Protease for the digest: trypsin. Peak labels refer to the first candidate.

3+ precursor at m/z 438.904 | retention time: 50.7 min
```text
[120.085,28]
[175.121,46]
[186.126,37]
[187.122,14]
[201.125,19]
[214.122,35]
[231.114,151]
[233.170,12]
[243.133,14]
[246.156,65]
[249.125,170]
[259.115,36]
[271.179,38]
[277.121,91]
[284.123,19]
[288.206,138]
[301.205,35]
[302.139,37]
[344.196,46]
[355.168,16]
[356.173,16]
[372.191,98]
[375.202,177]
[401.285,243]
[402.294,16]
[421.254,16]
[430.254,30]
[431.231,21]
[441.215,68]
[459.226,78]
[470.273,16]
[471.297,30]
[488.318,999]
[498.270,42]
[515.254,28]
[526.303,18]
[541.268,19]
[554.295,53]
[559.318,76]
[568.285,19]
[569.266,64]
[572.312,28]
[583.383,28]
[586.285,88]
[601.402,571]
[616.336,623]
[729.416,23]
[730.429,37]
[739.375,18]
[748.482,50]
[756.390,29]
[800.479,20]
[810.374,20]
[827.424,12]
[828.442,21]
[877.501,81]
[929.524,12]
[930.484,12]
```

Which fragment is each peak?
y1+ +R 175.121, y2+ +A 246.156, y3+ +E 375.202, y5+ +AL 559.318, y6+ +G 616.336, y7+ +L 729.416, b2+ +NV 214.122, b5+ +ATE 515.254, b6+ +A 586.285, b8+ +LG 756.390, b9+ +A 827.424, y4-H2O+ 470.273, b6-NH3+ 569.266, b8-NH3+ 739.375, a2+ 186.126

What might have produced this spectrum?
{"NVATEALGALEAR": 0.99}

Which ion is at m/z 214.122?
The identity of the m/z 214.122 peak is b2+: the first 2 residues (NV), charge 1+.

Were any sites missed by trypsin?
Zero missed sites.

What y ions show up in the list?
y1, y2, y3, y5, y6 and y7.